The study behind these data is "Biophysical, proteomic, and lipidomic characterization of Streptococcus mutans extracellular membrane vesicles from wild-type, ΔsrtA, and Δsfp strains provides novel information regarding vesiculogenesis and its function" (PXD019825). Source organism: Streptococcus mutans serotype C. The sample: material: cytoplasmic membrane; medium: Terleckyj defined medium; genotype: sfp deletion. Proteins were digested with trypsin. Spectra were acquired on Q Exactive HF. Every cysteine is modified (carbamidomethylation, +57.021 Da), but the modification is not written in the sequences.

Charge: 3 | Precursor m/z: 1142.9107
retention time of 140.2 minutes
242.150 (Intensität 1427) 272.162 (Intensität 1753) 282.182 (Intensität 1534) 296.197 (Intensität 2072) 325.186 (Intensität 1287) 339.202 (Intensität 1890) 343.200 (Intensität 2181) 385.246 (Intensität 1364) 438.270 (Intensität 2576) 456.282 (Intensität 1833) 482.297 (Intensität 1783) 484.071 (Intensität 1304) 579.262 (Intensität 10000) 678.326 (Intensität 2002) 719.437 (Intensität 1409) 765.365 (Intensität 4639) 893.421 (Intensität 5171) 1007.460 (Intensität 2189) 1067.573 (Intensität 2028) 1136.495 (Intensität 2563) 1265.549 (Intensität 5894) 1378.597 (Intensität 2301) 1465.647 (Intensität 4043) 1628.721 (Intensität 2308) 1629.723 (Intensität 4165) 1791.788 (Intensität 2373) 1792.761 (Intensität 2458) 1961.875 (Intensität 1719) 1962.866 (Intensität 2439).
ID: ITVAAPIAVTGESALAGIYYSLEENGASVSEESK
Match confidence: 90%
Alternatives: nothing close
Molecular formula: C150H240N36O55
Calculated monoisotopic mass: 3425.7090 Da
Mass error: +0.4 ppm
Bonds covered: 13 of 33
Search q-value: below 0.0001
Order not shown by the fragments: I1-A4, P6-A16, G17-I18, S21-L22, G26-A27, S30-K34
Explained peaks: 579.262 y5; 678.326 y6; 765.365 y7; 893.421 y9; 1007.460 y10; 1136.495 y11; 1265.549 y12; 1465.647 y14; 1628.721 y15; 1791.788 y16; 1961.875 y18; 385.246 b4; 456.282 b5; 296.197 b3-H2O; 438.270 b5-H2O; 719.437 b8-H2O; 242.150 int(VAA); 272.162 int(TVA); 282.182 int(API); 339.202 int(VAAP); 482.297 int(PIAVT); 1629.723 y15 M+1; 1962.866 y18 M+1